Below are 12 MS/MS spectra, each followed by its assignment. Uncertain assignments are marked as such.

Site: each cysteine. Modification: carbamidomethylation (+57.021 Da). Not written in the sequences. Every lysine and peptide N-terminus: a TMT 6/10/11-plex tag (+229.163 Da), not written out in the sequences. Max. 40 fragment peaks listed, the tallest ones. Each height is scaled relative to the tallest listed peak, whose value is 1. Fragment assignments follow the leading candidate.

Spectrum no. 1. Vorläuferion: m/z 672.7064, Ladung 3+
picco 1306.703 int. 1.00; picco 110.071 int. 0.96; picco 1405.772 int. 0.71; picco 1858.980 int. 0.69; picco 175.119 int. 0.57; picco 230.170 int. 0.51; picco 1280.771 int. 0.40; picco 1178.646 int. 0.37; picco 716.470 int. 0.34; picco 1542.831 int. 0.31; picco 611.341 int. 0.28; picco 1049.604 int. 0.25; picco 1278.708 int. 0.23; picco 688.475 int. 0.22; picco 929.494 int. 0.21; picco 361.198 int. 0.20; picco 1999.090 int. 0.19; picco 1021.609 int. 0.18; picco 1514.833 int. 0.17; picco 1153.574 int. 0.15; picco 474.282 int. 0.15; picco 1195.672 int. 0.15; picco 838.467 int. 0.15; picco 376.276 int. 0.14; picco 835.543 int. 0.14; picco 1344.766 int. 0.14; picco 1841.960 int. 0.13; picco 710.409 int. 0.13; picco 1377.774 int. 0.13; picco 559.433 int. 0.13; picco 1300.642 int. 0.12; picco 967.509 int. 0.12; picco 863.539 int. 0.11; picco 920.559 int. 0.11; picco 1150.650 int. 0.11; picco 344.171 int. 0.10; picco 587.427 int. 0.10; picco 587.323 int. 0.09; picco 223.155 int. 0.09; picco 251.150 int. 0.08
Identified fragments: y1 at 175.119 | y2 at 361.198 | y3 at 474.282 | y4 at 611.341 | y5 at 710.409 | y6 at 838.467 | y7 at 967.509 | y9 at 1153.574 | y10 at 1300.642 | b1 at 587.427 | b2 at 716.470 | b3 at 863.539 | b4 at 920.559 | b5 at 1049.604 | b6 at 1178.646 | b7 at 1306.703 | b8 at 1405.772 | b9 at 1542.831 | y2-NH3 at 344.171 | a1 at 559.433 | a2 at 688.475 | a3 at 835.543 | a5 at 1021.609 | a6 at 1150.650 | a7 at 1278.708 | a8 at 1377.774 | a9 at 1514.833 | int HI-CO at 223.155 | int HI at 251.150 | Imm-H at 110.071 | whole tag at 230.170
Proposed peptide: KEFGEEQVHIWR
ID confidence: 99%

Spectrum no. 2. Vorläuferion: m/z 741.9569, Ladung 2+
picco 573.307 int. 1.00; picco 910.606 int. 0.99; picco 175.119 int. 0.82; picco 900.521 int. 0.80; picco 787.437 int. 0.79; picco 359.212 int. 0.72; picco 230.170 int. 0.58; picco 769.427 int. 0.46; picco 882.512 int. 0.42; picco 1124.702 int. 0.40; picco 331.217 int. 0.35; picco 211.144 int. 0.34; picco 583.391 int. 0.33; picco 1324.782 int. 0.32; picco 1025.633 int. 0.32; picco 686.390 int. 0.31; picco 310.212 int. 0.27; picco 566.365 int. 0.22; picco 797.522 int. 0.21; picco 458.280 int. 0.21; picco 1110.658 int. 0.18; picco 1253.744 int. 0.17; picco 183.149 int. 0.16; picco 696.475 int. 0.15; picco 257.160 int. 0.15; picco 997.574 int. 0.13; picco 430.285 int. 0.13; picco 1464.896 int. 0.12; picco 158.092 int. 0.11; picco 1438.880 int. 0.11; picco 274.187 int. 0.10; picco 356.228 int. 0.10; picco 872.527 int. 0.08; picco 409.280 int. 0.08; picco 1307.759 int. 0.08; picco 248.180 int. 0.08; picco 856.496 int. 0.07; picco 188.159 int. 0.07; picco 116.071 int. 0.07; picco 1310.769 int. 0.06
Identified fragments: y1 at 175.119 | y2 at 274.187 | y5 at 583.391 | y6 at 696.475 | y7 at 797.522 | y8 at 910.606 | y9 at 1025.633 | y10 at 1124.702 | b1 at 359.212 | b2 at 458.280 | b3 at 573.307 | b4 at 686.390 | b5 at 787.437 | b6 at 900.521 | b7 at 997.574 | b8 at 1110.658 | y1-NH3 at 158.092 | y2-NH3 at 257.160 | y3-NH3 at 356.228 | y5-NH3 at 566.365 | b5-H2O at 769.427 | b6-H2O at 882.512 | a1 at 331.217 | a2 at 430.285 | a6 at 872.527 | int LP-CO at 183.149 | int LP at 211.144 | int PLV at 310.212 | int PLVV at 409.280 | whole tag at 230.170
Proposed peptide: EVDLTLPLVVR
ID confidence: 99%

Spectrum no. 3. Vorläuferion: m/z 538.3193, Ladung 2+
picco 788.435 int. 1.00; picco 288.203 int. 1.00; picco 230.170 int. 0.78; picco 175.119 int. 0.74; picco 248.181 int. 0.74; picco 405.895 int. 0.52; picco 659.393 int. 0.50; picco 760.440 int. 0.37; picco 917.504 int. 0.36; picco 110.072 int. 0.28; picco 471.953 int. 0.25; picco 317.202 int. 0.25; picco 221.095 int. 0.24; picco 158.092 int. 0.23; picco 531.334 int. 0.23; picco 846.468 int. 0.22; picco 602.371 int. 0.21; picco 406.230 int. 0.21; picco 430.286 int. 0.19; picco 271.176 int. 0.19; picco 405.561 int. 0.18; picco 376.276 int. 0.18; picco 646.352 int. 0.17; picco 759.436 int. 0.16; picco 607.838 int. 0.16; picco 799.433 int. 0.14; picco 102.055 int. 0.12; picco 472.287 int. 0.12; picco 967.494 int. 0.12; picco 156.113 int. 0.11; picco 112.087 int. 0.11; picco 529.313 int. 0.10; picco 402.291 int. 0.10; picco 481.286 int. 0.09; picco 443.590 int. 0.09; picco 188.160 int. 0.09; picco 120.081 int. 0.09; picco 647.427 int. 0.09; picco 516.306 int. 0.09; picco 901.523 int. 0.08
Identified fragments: y1 at 175.119 | y2 at 288.203 | y6 at 646.352 | y7 at 759.436 | b1 at 317.202 | b2 at 430.286 | b3 at 531.334 | b4 at 602.371 | b5 at 659.393 | b6 at 788.435 | b7 at 901.523 | y1-NH3 at 158.092 | y2-NH3 at 271.176 | a2 at 402.291 | a6 at 760.440 | precursor-H2O++ at 529.313 | Imm-E at 102.055 | Imm-R-NH3 at 112.087 | whole tag at 230.170
Proposed peptide: SITAGELR
ID confidence: 99%

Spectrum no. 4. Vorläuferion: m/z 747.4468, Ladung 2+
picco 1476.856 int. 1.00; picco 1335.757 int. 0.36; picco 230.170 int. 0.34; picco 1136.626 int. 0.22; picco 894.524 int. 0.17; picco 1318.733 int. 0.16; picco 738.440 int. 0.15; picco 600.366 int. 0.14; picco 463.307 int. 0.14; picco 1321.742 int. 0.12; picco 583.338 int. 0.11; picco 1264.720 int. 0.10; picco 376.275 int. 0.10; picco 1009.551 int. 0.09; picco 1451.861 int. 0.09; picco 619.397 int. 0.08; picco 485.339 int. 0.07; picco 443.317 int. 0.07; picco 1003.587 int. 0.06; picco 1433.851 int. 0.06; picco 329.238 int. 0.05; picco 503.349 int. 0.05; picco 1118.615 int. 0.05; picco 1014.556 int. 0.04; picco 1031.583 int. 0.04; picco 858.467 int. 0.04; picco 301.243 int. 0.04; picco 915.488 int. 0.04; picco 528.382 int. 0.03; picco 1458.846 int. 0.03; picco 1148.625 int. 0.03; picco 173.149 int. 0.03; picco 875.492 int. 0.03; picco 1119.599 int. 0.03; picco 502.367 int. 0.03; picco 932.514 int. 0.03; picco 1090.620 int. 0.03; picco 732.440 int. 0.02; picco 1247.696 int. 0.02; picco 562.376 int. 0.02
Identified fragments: y1 at 376.275 | y2 at 463.307 | y3 at 562.376 | y4 at 619.397 | y6 at 894.524 | y7 at 1009.551 | b1 at 329.238 | b2 at 485.339 | b3 at 600.366 | b5 at 875.492 | b6 at 932.514 | b7 at 1031.583 | b8 at 1118.615 | y8-NH3 at 1148.625 | b5-NH3 at 858.467 | b6-NH3 at 915.488 | b7-NH3 at 1014.556 | a1 at 301.243 | a7 at 1003.587 | a8 at 1090.620 | precursor-H2O++ at 738.440 | whole tag at 230.170
Proposed peptide: VRDFQGVSK
ID confidence: 99%

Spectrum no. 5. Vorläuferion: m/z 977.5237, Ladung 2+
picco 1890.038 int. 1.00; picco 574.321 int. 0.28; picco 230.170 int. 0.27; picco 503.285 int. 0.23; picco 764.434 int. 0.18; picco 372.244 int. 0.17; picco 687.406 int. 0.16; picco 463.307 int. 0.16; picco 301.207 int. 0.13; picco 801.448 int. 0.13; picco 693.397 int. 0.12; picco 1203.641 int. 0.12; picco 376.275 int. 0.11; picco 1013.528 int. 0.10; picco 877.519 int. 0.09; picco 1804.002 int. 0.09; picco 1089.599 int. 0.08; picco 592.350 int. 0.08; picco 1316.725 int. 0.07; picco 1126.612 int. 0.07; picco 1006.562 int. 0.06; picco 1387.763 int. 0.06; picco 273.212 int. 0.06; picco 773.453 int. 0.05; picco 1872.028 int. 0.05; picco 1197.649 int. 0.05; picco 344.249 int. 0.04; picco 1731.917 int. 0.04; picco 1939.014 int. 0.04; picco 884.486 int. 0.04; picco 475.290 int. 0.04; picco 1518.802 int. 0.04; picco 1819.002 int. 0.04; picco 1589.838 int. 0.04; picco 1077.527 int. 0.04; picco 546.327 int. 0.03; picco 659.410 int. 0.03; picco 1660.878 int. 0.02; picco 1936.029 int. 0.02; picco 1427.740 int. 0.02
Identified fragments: y1 at 376.275 | y2 at 463.307 | y3 at 592.350 | y4 at 693.397 | y5 at 764.434 | y6 at 877.519 | y7 at 1006.562 | b1 at 301.207 | b2 at 372.244 | b3 at 503.285 | b4 at 574.321 | b5 at 687.406 | b6 at 801.448 | b8 at 1077.527 | y8-CH4SO at 1089.599 | y9-CH4SO at 1203.641 | y10-CH4SO at 1316.725 | y11-CH4SO at 1387.763 | y12-CH4SO at 1518.802 | y13-CH4SO at 1589.838 | b7-CH4SO at 884.486 | b8-CH4SO at 1013.528 | b9-CH4SO at 1126.612 | b10-CH4SO at 1197.649 | b12-CH4SO at 1427.740 | a1 at 273.212 | a2 at 344.249 | a3 at 475.290 | a4 at 546.327 | a5 at 659.410 | a6 at 773.453 | whole tag at 230.170
Proposed peptide: AAMALNM[Oxidation]EIATESK
ID confidence: 99%

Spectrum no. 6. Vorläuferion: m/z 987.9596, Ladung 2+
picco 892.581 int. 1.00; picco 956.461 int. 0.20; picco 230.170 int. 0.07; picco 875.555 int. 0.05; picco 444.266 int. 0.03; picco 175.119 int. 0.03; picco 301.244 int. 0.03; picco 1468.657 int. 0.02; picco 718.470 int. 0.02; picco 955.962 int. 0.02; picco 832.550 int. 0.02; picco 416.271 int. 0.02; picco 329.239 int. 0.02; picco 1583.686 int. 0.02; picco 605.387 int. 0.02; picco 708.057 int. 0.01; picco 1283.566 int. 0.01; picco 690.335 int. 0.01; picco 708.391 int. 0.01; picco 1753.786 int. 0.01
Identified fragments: y1 at 175.119 | y5 at 690.335 | y10 at 1283.566 | b1 at 329.239 | b2 at 444.266 | a1 at 301.244 | a2 at 416.271 | precursor-CH4SO++ at 955.962 | whole tag at 230.170
Proposed peptide: VDM[Oxidation]TTFESEMQQQR
ID confidence: 90%

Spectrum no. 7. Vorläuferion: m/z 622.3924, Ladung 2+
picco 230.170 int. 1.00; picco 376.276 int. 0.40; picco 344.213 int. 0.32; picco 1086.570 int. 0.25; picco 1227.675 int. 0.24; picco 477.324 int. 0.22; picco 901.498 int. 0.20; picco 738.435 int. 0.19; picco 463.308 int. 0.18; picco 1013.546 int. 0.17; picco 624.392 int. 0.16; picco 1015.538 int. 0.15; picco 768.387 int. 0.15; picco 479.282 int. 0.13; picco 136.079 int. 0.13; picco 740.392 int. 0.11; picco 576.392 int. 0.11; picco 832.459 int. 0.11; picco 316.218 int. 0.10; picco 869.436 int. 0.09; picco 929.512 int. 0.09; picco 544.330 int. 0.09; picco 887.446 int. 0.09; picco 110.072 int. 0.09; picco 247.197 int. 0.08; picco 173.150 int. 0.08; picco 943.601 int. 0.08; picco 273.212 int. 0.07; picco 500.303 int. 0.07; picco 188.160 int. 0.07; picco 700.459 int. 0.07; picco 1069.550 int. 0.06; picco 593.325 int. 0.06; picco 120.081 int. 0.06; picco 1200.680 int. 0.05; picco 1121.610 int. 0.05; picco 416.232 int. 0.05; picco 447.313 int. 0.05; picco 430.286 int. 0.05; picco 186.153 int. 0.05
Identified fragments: y1 at 376.276 | y4 at 700.459 | b2 at 430.286 | b3 at 544.330 | whole tag at 230.170
Proposed peptide: SINPNLK
ID confidence: 75%
Other contenders: SLNPNIK [10%]

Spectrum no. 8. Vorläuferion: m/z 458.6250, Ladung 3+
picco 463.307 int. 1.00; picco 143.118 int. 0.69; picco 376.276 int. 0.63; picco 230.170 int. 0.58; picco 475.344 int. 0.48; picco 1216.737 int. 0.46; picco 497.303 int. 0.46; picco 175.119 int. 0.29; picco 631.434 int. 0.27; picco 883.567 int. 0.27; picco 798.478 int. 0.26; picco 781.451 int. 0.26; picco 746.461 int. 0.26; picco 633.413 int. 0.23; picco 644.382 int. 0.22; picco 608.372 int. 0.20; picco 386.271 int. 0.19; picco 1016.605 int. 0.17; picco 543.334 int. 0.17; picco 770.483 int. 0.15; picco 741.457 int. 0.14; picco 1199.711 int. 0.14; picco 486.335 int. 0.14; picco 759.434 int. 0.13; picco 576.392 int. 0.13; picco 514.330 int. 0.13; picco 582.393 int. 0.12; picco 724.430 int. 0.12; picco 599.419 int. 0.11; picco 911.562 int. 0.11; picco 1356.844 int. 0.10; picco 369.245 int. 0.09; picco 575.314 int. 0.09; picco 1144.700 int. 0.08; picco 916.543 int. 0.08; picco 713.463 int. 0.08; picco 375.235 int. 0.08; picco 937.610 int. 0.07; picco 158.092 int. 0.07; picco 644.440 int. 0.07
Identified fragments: y1 at 376.276 | y2 at 463.307 | y3 at 576.392 | y4 at 633.413 | b1 at 386.271 | b2 at 514.330 | b4 at 741.457 | b5 at 798.478 | b6 at 911.562 | b2-NH3 at 497.303 | b4-NH3 at 724.430 | b5-NH3 at 781.451 | a2 at 486.335 | a3 at 599.419 | a4 at 713.463 | a5 at 770.483 | a6 at 883.567 | whole tag at 230.170
Proposed peptide: RQINGLSK
ID confidence: 99%

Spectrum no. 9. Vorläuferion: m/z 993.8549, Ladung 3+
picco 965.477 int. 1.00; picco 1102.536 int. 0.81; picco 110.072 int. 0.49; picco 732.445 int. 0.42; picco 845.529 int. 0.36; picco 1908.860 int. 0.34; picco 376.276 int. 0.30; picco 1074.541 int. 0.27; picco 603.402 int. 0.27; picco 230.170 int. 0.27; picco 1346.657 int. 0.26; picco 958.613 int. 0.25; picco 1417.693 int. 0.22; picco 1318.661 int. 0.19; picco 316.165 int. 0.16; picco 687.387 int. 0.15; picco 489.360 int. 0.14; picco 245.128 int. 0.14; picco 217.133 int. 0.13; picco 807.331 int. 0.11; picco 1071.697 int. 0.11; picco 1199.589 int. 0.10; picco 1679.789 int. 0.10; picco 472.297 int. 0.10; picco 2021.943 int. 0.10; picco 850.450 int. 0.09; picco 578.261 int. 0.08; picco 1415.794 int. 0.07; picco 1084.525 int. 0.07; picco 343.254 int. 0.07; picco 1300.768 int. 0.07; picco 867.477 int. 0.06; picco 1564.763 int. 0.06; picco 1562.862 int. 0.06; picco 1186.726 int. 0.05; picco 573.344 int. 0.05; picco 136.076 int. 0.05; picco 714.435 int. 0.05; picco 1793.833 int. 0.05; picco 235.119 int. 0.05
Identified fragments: y1 at 376.276 | y2 at 489.360 | y3 at 603.402 | y4 at 732.445 | y5 at 845.529 | y6 at 958.613 | y7 at 1071.697 | y8 at 1186.726 | y9 at 1300.768 | y10 at 1415.794 | y11 at 1562.862 | b1 at 343.254 | b2 at 472.297 | b3 at 573.344 | b4 at 687.387 | b5 at 850.450 | b6 at 965.477 | b7 at 1102.536 | b8 at 1199.589 | b9 at 1346.657 | b10 at 1417.693 | b11 at 1564.763 | b12 at 1679.789 | b13 at 1793.833 | b14 at 1908.860 | b15 at 2021.943 | y4-H2O at 714.435 | b7-H2O at 1084.525 | a7 at 1074.541 | a9 at 1318.661 | int PF-CO at 217.133 | int HP at 235.119 | int PF at 245.128 | int PFA at 316.165 | int PFAFD at 578.261 | Imm-H at 110.072 | Imm-Y at 136.076 | whole tag at 230.170
Proposed peptide: LETNYDHPFAFDNDLLIENLK
ID confidence: 99%

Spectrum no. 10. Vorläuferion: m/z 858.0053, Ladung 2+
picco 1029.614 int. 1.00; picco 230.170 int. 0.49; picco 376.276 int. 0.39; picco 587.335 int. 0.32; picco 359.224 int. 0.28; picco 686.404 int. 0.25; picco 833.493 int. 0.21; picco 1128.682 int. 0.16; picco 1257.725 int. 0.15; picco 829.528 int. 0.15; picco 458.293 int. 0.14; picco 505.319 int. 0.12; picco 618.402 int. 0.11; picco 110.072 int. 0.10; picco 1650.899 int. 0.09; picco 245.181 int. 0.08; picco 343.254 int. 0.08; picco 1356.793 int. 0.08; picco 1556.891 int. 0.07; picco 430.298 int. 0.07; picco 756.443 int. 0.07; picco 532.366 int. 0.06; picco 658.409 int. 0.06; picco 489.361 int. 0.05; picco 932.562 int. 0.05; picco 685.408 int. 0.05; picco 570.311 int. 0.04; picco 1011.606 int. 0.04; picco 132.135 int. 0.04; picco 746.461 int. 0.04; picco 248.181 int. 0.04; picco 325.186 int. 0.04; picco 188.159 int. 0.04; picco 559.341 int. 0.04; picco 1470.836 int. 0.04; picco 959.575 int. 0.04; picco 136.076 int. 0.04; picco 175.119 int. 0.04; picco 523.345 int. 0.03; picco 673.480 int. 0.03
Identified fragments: y1 at 376.276 | y3 at 532.366 | y7 at 959.575 | b1 at 343.254 | b5 at 756.443 | whole tag at 230.170
Proposed peptide: LIGQDGEQIGVK
ID confidence: 90%

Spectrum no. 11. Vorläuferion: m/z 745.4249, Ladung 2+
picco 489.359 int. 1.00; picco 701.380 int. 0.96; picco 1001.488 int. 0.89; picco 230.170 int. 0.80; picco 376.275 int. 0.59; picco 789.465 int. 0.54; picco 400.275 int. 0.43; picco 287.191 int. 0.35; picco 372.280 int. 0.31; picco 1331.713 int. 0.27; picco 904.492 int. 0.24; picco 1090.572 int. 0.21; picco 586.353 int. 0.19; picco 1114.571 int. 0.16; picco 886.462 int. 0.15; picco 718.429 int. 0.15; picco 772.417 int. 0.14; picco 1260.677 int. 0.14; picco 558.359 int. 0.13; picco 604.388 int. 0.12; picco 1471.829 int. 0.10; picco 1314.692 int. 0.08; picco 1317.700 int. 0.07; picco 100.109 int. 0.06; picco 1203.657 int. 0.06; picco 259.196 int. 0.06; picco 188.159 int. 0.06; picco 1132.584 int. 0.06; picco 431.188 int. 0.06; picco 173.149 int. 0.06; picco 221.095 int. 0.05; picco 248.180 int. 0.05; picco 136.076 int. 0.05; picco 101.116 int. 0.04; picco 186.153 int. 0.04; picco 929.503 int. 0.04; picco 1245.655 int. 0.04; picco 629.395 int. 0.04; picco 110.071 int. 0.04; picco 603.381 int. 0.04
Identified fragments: y1 at 376.275 | y2 at 489.359 | y3 at 604.388 | y4 at 718.429 | y5 at 789.465 | y6 at 904.492 | y7 at 1090.572 | y8 at 1203.657 | b1 at 287.191 | b2 at 400.275 | b3 at 586.353 | b4 at 701.380 | b5 at 772.417 | b6 at 886.462 | b7 at 1001.488 | b8 at 1114.571 | a1 at 259.196 | a2 at 372.280 | a3 at 558.359 | whole tag at 230.170
Proposed peptide: GLWDANDIK
ID confidence: 99%

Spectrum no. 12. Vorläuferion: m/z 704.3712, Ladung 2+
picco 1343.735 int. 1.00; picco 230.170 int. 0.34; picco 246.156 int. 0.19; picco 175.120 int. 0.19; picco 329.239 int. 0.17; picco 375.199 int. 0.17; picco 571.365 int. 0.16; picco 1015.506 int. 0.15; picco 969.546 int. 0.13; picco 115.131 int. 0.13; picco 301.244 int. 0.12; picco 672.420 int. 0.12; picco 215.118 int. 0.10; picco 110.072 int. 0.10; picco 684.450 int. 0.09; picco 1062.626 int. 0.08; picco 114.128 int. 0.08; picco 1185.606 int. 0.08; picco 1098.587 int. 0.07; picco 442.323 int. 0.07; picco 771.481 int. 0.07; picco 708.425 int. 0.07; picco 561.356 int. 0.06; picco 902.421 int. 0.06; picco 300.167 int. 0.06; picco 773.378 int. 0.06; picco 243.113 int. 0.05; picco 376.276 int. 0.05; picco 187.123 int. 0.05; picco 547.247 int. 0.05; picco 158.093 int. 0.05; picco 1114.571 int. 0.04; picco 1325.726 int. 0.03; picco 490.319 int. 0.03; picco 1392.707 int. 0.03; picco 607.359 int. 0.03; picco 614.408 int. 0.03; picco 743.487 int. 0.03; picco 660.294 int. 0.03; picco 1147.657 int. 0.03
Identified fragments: y1 at 175.120 | y2 at 246.156 | y3 at 375.199 | b1 at 329.239 | b2 at 442.323 | b3 at 571.365 | b4 at 684.450 | b5 at 771.481 | y1-NH3 at 158.093 | y6-CH4SO at 660.294 | y7-CH4SO at 773.378 | y8-CH4SO at 902.421 | y9-CH4SO at 1015.506 | b7-CH4SO at 969.546 | b8-CH4SO at 1098.587 | a1 at 301.244 | a5 at 743.487 | whole tag at 230.170
Proposed peptide: VIELSM[Oxidation]DEAR
ID confidence: 99%

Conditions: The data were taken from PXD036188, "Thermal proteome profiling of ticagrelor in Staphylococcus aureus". The sample was obtained from Staphylococcus aureus. Peptides were produced with trypsin as the protease. The mass spectrometer used for acquisition was Q Exactive.